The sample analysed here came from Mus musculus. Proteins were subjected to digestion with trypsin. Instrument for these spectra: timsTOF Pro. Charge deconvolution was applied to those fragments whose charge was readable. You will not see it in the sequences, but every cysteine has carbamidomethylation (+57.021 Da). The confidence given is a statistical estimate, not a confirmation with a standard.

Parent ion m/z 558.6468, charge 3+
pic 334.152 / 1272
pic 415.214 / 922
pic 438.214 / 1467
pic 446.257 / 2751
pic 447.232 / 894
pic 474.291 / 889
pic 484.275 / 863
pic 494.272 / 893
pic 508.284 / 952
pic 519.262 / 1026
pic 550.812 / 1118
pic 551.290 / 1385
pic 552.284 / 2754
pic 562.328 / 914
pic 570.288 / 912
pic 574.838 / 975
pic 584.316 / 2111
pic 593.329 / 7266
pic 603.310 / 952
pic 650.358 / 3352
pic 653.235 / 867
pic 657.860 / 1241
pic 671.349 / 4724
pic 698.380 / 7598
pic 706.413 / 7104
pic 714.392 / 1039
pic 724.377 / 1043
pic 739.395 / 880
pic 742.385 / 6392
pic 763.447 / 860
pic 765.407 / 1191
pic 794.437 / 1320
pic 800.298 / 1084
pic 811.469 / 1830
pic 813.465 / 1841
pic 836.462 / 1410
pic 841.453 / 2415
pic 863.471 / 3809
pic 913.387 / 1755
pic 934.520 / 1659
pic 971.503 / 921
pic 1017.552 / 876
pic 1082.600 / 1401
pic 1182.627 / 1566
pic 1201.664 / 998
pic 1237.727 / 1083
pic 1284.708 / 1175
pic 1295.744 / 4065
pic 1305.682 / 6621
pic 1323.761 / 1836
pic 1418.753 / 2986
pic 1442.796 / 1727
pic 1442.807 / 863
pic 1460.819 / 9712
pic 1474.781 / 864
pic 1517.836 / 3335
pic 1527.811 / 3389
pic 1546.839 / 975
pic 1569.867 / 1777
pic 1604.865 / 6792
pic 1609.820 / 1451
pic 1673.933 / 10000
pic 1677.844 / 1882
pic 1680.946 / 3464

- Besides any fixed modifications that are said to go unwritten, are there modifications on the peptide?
  None.

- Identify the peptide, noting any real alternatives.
  NVHSVLNVLHSLVDK, probability 98%

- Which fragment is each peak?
  474.291 [y4]; 698.380 [y6]; 811.469 [y7]; 1323.761 [y12]; 1460.819 [y13]; 438.214 [b4]; 650.358 [b6]; 863.471 [b8]; 1527.811 [b14]; 794.437 [y7-NH3]; 1442.807 [y13-H2O]; 334.152 [b3-NH3]; 519.262 [b5-H2O]; 1182.627 [b11-H2O]; 1673.933 [parent]; 415.214 [SLVD internal]

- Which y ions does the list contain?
  y4, y6, y7, y12 and y13.